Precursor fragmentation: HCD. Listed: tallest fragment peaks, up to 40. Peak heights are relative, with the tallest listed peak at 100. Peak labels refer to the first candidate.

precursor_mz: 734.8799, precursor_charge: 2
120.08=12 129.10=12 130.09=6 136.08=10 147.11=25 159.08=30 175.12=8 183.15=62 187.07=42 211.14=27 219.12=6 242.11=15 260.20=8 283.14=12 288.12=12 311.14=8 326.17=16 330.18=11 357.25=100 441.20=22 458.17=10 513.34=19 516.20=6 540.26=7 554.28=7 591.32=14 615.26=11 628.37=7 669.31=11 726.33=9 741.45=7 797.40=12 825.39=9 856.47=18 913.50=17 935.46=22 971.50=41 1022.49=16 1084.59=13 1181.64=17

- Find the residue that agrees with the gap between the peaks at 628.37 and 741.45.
  The gap amounts to 113.08; the matching residue is leucine or isoleucine (L/I) at residue mass 113.08.

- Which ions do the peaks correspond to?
  129.10 (y1-H2O), 130.09 (y1-NH3), 147.11 (y1), 159.08 (a2), 183.15 (internal PI-CO), 187.07 (b2), 211.14 (internal PI), 260.20 (y2), 288.12 (b3), 326.17 (internal PID), 357.25 (y3), 441.20 (internal PIDD), 513.34 (y5), 554.28 (internal PIDDL), 591.32 (y11²⁺), 628.37 (y6), 669.31 (internal PIDDLD), 741.45 (y7), 856.47 (y8), 971.50 (y9), 1084.59 (y10), 1181.64 (y11)

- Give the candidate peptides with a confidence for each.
  DATPIDDLDGVPIK [confident]